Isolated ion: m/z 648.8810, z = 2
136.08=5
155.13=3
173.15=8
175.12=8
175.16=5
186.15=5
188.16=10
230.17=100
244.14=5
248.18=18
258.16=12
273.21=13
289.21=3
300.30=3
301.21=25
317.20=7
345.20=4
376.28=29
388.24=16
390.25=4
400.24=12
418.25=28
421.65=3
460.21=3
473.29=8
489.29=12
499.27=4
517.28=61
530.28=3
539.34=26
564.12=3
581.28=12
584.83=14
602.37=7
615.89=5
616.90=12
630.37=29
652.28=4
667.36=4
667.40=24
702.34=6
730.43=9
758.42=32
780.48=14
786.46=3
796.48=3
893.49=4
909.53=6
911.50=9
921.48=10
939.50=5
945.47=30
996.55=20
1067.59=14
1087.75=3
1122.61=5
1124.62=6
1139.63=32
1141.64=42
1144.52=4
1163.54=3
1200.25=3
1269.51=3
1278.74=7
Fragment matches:
y1 +K(tmt): 376.28
y2 +Y: 539.34
y3 +Q: 667.40
y4 +I: 780.48
y5 +E: 909.53
y6 +S: 996.55
b1 +(tmt)-A: 301.21
b2 +S: 388.24
b3 +E: 517.28
b4 +I: 630.37
b5 +Q: 758.42
b6 +Y: 921.48
b3-H2O: 499.27
a1: 273.21
a3: 489.29
a4: 602.37
a5: 730.43
a6: 893.49
Y immonium: 136.08
whole tag: 230.17
Proposed sequence: (tmt)-ASEIQYK(tmt)
Estimated probability: 99%
Modifications: a TMT 6/10/11-plex tag on the N-terminus and a TMT 6/10/11-plex tag on K7 | Formula: C53[13C]8H99N11[15N]2O17 | Explained intensity: 54% | Neutral mass: 1295.747 Da

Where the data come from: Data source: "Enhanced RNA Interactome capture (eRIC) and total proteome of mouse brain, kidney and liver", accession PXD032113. Material from Mus musculus was analysed. Ex vivo enhanced RNA interactome capture (eRIC) was used to define the RNA-bound proteomes of mouse brain, kidney and liver, comparing UV-crosslinked organ cryosections with non-crosslinked controls and with the total proteome input. The peptides result from digestion with trypsin. Source instrument: Orbitrap Fusion Lumos.